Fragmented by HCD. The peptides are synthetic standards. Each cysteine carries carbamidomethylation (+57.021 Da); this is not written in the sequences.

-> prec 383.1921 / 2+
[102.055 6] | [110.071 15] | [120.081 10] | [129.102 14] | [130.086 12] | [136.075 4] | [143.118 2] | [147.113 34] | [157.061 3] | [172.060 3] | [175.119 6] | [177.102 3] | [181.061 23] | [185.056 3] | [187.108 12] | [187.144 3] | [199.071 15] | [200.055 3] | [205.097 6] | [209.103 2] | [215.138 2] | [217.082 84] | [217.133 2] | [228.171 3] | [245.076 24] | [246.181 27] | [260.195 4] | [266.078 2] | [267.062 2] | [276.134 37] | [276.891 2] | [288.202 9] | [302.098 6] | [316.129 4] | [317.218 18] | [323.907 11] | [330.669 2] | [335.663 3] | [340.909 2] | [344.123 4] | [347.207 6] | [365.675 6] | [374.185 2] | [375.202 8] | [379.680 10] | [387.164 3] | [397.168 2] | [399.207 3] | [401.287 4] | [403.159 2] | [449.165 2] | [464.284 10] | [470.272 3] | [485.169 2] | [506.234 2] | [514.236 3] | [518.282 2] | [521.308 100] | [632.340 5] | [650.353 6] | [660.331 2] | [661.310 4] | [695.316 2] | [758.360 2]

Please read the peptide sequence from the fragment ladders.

For the precursor at m/z 383.1921 in charge state 2+, the neutral mass is 764.370 Da.

Here is the y series, read from the C-terminus and starting from water plus a proton (19.018):
y1 147.113: +128.095 = K
y2 246.181: +99.068 = V
y3 317.218: +71.037 = A
y4 464.284: +147.066 = F
y5 521.308: +57.024 = G
y6 650.353: +129.045 = E
The whole peptide (MH+) lies 115.02 above the last y ion, matching D

b series, N-terminal residue first, counted from a proton (1.007):
b2 245.076: +244.069 = a gap consistent with D + E, or M(+15.99) + P
b3 302.098: +57.022 = G
b4 449.165: +147.067 = F
Gap between the last b ion and the whole peptide (MH+, less water): 298.20 = an unassigned stretch

Matched to DEGFAVK, 764.370 Da calc.

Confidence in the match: 0.99
Fragment assignments:
| m/z | ion |
|---|---|
| 147.113 | y1 |
| 246.181 | y2 |
| 317.218 | y3 |
| 464.284 | y4 |
| 521.308 | y5 |
| 650.353 | y6 |
| 245.076 | b2 |
| 302.098 | b3 |
| 449.165 | b4 |
| 129.102 | y1-18 |
| 130.086 | y1-17 |
| 228.171 | y2-18 |
| 632.340 | y6-18 |
| 217.082 | a2 |
| 374.185 | precursor-18^2 |
| 177.102 | internal GF-28 |
| 205.097 | internal GF |
| 276.134 | internal GFA |
| 375.202 | internal GFAV |
| 102.055 | immonium E |
| 120.081 | immonium F |